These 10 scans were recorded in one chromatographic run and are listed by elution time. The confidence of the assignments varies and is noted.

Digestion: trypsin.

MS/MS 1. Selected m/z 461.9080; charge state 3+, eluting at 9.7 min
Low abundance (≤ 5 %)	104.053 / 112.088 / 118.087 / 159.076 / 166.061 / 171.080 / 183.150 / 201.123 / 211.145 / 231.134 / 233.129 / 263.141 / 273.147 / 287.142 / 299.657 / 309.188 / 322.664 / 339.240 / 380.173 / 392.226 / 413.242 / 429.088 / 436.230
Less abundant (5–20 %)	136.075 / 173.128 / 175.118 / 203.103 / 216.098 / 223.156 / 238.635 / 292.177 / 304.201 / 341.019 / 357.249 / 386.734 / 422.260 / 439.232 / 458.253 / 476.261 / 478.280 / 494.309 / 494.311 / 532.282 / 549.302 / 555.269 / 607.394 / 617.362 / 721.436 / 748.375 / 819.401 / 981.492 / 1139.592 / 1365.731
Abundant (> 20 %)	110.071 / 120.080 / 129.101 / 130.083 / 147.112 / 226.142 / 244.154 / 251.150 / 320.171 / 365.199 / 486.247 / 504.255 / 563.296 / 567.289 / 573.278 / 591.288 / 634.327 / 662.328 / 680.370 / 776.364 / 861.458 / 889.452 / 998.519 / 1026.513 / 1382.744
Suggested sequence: DQLFDFQQLTK as its M+1 isotope
Assignment confidence: weak, 50%
Matched peaks: 120.080 -> Imm-F, 129.101 -> y1-H2O, 147.112 -> y1, 216.098 -> a2, 231.134 -> y2-NH3, 309.188 -> y5^2, 504.255 -> b4, 617.362 -> y5, 634.327 -> y10^2, 861.458 -> y7-H2O, 1026.513 -> y8, 1139.592 -> y9

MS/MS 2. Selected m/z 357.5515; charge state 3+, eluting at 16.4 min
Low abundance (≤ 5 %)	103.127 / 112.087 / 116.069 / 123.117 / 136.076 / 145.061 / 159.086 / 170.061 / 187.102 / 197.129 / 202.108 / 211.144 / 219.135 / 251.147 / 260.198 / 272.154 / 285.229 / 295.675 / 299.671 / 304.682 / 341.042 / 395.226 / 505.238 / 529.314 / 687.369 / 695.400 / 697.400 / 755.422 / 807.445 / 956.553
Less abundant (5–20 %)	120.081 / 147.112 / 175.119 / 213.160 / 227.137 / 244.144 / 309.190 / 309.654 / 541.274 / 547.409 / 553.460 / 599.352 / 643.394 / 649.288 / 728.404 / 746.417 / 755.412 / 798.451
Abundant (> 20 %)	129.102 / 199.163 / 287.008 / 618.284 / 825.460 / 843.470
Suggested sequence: IIPEKNSLR as its M+1 isotope
Assignment confidence: very strong, 99%
Backbone bonds with an ion: 5 of 8
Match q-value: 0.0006
Order not fixed by the main ion series: K5-L8
Matched peaks: 112.087 -> Imm-R-NH3, 175.119 -> y1, 309.190 -> y5^2, 728.404 -> y6-H2O, 746.417 -> y6, 825.460 -> y7-H2O, 843.470 -> y7, 956.553 -> y8

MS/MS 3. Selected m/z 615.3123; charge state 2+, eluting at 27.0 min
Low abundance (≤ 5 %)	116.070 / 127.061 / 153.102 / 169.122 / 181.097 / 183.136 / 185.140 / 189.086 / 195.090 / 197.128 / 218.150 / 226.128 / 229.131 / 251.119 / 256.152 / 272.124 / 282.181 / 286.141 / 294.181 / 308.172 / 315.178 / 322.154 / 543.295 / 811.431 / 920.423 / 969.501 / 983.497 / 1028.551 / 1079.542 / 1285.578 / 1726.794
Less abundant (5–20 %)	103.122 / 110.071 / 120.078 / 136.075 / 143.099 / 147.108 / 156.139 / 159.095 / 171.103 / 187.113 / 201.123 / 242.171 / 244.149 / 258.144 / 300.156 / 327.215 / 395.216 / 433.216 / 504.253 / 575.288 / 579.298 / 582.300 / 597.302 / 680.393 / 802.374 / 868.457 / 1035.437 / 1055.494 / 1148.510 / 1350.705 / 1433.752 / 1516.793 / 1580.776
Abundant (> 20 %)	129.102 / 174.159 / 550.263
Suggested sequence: GNSTGMATITFK as its M+2 isotope
Assignment confidence: moderate, 75%
Matched peaks: 120.078 -> Imm-F, 129.102 -> y1-H2O, 294.181 -> y2, 680.393 -> y6, 811.431 -> y7, 868.457 -> y8, 969.501 -> y9

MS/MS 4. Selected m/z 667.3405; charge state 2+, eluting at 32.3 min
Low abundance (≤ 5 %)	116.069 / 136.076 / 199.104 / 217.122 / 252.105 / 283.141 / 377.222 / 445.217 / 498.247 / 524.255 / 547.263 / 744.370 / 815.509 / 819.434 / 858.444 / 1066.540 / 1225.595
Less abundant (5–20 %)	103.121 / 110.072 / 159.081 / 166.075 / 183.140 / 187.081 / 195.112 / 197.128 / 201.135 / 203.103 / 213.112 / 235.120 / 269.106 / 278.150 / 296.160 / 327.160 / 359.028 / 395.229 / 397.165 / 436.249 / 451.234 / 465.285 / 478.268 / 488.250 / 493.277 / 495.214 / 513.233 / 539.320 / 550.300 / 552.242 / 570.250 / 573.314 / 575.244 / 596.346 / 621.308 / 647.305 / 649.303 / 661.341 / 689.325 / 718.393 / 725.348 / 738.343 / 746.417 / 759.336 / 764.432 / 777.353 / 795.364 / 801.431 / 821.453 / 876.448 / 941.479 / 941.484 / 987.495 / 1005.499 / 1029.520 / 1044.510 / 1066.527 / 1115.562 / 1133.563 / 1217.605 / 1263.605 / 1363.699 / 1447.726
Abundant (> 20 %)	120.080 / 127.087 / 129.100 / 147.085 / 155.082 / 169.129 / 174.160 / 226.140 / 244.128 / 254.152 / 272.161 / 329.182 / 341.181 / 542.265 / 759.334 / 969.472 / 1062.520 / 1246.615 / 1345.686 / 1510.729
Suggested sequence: GETGPAGPAGPIGPVG
Assignment confidence: strong, 90%
Backbone bonds with an ion: 6 of 15
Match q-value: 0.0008
Order not fixed by the main ion series: G1-A6, P8-A9, P11-I12, P14-G16
Matched peaks: 254.152 -> y3-H2O, 272.161 -> y3, 329.182 -> y4, 495.214 -> b6-H2O, 513.233 -> b6, 539.320 -> y6, 552.242 -> b7-H2O, 570.250 -> b7, 596.346 -> y7, 738.343 -> b9, 764.432 -> y9, 777.353 -> b10-H2O, 795.364 -> b10, 821.453 -> y10, 987.495 -> b12-H2O, 1005.499 -> b12, 1044.510 -> b13-H2O, 1062.520 -> b13

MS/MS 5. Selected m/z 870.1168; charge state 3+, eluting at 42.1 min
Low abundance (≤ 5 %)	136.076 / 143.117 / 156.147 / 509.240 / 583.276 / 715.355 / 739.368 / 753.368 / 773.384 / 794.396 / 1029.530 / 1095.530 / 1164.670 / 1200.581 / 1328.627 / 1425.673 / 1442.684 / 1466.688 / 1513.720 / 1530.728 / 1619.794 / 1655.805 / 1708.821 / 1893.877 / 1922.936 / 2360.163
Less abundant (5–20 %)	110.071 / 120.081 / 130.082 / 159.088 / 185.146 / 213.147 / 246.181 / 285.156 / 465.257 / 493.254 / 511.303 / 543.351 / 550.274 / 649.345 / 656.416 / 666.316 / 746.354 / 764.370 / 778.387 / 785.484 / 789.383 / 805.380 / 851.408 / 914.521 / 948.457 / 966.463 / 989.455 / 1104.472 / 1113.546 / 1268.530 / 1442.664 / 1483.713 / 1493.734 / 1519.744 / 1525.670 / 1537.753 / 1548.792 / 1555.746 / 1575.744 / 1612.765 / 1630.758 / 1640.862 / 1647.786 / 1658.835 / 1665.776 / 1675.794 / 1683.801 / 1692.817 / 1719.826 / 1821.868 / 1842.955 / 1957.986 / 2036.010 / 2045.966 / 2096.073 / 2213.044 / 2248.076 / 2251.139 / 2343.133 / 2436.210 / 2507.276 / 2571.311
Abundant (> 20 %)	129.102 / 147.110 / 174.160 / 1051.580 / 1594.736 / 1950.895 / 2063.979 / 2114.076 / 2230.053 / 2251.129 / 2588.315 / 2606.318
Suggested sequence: VANAHGVDTTFTNNLHEELPSLVK as its M+2 isotope
Assignment confidence: very strong, 99%
Backbone bonds with an ion: 20 of 23
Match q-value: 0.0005
Order not fixed by the main ion series: T12-N13, P20-S21
Matched peaks: 110.071 -> Imm-H, 120.081 -> Imm-F, 129.102 -> y1-H2O, 143.117 -> a2, 147.110 -> y1, 246.181 -> y2, 285.156 -> b3, 465.257 -> a5, 493.254 -> b5, 509.240 -> int(LHEE), 543.351 -> y5, 550.274 -> b6, 649.345 -> b7, 746.354 -> b8-H2O, 764.370 -> b8, 778.387 -> b15^2, 785.484 -> y7, 914.521 -> y8, 948.457 -> b10-H2O, 966.463 -> b10, 1051.580 -> y9, 1095.530 -> b11-H2O, 1113.546 -> b11, 1164.670 -> y10, 1328.627 -> b13, 1442.664 -> b14, 1537.753 -> b15-H2O, 1555.746 -> b15, 1640.862 -> y14, 1675.794 -> b16-NH3, 1692.817 -> b16, 1821.868 -> b17, 1842.955 -> y16, 1950.895 -> b18, 1957.986 -> y17, 2045.966 -> b19-H2O, 2063.979 -> b19, 2096.073 -> y19-H2O, 2114.076 -> y19, 2230.053 -> b21-H2O, 2248.076 -> b21, 2251.139 -> y20, 2343.133 -> b22-H2O, 2436.210 -> y22, 2507.276 -> y23, 2606.318 -> precursor

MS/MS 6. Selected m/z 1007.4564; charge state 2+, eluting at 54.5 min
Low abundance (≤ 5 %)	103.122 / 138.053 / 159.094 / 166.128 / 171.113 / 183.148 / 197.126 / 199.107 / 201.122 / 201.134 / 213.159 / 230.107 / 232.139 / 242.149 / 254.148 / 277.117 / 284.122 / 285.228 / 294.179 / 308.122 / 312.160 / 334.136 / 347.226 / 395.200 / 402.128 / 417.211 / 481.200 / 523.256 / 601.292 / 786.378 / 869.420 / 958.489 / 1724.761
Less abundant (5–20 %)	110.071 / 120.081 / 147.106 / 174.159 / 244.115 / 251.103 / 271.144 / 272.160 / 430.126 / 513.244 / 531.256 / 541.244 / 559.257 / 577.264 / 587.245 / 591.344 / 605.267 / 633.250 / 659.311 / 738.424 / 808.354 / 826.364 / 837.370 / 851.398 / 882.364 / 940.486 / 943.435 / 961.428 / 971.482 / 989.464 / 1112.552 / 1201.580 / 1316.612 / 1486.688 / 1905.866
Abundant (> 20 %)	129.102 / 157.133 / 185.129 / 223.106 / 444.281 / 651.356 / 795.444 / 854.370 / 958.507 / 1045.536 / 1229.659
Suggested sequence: SYFEGLDNDTVLTYYGR as its M+1 isotope
Assignment confidence: very weak, 35%
Matched peaks: 120.081 -> Imm-F, 223.106 -> a2, 232.139 -> y2, 251.103 -> b2, 395.200 -> y3, 541.244 -> y4-NH3, 601.292 -> y10^2, 659.311 -> y5, 1201.580 -> y10, 1316.612 -> y11, 1486.688 -> y13

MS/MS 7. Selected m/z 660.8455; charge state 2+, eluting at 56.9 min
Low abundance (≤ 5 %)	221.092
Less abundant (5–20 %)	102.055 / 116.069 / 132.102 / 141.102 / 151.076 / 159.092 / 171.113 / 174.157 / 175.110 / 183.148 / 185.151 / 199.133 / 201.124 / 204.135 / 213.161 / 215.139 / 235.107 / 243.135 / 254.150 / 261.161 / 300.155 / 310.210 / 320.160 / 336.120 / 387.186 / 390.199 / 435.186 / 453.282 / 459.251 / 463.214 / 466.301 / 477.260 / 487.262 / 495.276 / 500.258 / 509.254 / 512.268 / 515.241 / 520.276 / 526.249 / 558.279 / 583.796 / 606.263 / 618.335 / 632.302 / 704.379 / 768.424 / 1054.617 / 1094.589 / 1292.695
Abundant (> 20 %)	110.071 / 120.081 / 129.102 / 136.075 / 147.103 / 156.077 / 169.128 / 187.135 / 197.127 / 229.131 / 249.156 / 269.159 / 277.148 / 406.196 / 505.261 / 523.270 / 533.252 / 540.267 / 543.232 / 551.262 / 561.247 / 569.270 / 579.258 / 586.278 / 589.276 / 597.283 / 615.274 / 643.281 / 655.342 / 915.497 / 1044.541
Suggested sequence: YLEFISDAIIH
Assignment confidence: very strong, 99%
Backbone bonds with an ion: 7 of 10
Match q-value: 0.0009
Order not fixed by the main ion series: Y1-L2, S6-D7, A8-I9
Matched peaks: 102.055 -> Imm-E, 110.071 -> Imm-H, 120.081 -> Imm-F, 136.075 -> Imm-Y, 156.077 -> y1, 249.156 -> a2, 269.159 -> y2, 300.155 -> int(DAI), 387.186 -> int(ISDA), 406.196 -> b3, 453.282 -> y4, 655.342 -> y6, 768.424 -> y7, 915.497 -> y8, 1044.541 -> y9

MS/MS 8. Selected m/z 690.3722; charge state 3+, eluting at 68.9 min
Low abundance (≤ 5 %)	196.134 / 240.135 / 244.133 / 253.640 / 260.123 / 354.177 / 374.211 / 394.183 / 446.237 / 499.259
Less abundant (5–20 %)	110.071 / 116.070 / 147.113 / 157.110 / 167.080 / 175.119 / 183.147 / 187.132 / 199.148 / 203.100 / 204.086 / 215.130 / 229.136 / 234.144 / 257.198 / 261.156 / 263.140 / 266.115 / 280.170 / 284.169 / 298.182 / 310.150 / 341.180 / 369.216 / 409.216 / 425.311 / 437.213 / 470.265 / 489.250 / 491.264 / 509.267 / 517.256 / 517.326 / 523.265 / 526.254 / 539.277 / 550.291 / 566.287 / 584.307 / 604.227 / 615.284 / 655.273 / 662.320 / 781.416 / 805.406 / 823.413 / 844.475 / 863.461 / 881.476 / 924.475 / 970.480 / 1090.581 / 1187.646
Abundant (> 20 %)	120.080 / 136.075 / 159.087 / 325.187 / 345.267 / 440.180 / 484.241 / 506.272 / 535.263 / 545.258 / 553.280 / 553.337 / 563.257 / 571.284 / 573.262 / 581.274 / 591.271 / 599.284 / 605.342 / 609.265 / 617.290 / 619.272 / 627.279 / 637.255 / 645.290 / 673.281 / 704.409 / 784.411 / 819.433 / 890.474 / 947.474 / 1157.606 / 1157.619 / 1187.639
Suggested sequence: SATPINPSIPSLADVVPSFR as its M+1 isotope
Assignment confidence: very strong, 99%
Backbone bonds with an ion: 12 of 19
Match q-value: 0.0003
Order not fixed by the main ion series: S1-T3, P4-I5, P7-I9, S11-L12, S18-F19
Matched peaks: 120.080 -> Imm-F, 157.110 -> y1-H2O, 175.119 -> y1, 253.640 -> y4^2, 260.123 -> b3, 409.216 -> y3, 470.265 -> b5, 489.250 -> y4-NH3, 506.272 -> y4, 566.287 -> b6-H2O, 584.307 -> b6, 605.342 -> y5, 704.409 -> y6, 819.433 -> y7, 863.461 -> b9-H2O, 881.476 -> b9, 890.474 -> y8, 1090.581 -> y10, 1187.639 -> y11

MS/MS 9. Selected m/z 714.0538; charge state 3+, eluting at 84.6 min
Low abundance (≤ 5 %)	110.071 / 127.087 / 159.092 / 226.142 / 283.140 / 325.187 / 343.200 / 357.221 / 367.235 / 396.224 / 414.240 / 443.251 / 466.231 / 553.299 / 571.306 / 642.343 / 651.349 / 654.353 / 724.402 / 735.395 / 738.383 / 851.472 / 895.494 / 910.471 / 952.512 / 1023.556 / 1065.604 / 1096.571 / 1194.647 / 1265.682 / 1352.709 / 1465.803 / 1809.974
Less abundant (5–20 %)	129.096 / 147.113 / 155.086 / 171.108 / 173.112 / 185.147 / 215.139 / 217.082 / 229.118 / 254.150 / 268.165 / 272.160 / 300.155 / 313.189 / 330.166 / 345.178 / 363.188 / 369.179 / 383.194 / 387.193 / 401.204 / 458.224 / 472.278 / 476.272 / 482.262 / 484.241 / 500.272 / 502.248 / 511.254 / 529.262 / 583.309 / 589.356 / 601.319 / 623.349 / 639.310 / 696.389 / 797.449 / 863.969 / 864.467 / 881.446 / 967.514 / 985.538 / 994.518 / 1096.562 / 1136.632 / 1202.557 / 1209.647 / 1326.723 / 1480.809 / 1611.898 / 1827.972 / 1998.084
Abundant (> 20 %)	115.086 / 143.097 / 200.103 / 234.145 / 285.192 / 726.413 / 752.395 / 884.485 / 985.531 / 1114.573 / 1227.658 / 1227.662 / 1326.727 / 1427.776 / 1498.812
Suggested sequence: no peptide assigned

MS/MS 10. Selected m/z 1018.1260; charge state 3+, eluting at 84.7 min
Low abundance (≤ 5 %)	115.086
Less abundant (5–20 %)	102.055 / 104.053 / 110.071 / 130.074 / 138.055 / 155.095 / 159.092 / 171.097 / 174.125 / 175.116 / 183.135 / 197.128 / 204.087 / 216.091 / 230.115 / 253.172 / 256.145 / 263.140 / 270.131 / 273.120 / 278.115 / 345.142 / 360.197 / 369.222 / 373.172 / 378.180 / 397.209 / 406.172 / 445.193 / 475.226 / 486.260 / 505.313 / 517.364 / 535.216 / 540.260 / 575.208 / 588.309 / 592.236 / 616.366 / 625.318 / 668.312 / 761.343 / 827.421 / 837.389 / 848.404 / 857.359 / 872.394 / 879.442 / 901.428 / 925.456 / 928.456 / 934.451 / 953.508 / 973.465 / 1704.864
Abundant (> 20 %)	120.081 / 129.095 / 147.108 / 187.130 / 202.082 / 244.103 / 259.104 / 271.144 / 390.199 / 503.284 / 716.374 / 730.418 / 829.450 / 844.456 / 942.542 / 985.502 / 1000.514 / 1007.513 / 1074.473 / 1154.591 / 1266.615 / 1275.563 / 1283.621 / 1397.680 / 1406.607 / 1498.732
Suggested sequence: NSGFEGPWGAASNMFTNEFYNNLLNEK as its M+1 isotope
Assignment confidence: very strong, 98%
Backbone bonds with an ion: 18 of 26
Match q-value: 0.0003
Order not fixed by the main ion series: N1-S2, P7-A11, S12-N13, N25-K27
Matched peaks: 102.055 -> Imm-E, 104.053 -> Imm-M, 120.081 -> Imm-F, 159.092 -> Imm-W, 202.082 -> b2, 230.115 -> int(AAS), 259.104 -> b3, 273.120 -> int(ASN), 278.115 -> int(YN), 345.142 -> int(TNE), 373.172 -> y3-NH3, 378.180 -> a4, 390.199 -> y3, 406.172 -> b4, 486.260 -> y4-NH3, 503.284 -> y4, 535.216 -> b5, 575.208 -> b6-NH3, 592.236 -> b6, 616.366 -> y5, 730.418 -> y6, 827.421 -> y7-NH3, 844.456 -> y7, 857.359 -> b8-H2O, 1007.513 -> y8, 1074.473 -> b11, 1154.591 -> y9, 1266.615 -> y10-NH3, 1275.563 -> b13, 1283.621 -> y10, 1397.680 -> y11, 1406.607 -> b14, 1498.732 -> y12